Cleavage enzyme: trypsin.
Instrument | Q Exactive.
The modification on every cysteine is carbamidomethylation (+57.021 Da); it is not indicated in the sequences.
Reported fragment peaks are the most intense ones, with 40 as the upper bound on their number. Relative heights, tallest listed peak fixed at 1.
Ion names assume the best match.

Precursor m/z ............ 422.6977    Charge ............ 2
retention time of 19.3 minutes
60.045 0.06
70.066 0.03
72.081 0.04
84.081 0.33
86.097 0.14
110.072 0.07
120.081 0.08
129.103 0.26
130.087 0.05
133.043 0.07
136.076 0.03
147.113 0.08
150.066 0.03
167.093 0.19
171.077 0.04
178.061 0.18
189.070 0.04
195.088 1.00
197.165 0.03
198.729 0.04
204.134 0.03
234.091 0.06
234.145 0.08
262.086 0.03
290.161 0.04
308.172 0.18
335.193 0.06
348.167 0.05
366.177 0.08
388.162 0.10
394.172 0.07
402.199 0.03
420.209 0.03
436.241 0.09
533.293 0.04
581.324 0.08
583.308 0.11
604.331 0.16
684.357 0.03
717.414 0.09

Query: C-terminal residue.
Lysine, written K.

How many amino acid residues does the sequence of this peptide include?
Its length is 7 residues.

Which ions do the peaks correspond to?
147.11 is y(1), 234.15 is y(2), 335.19 is y(3), 436.24 is y(4), 583.31 is y(5), 684.36 is y(6), 262.09 is b(2), 129.10 is y(1)-18, 130.09 is y(1)-17, 133.04 is a(1), 234.09 is a(2), 60.05 is immonium S, 84.08 is immonium K-17, 120.08 is immonium F

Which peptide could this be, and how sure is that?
{"CTFTTSK": "firm"}
Probable co-eluting peptide: KLALESGK [z=2] - 204.13 is y(2), 420.21 is y(4), 533.29 is y(5), 604.33 is y(6), 717.41 is y(7)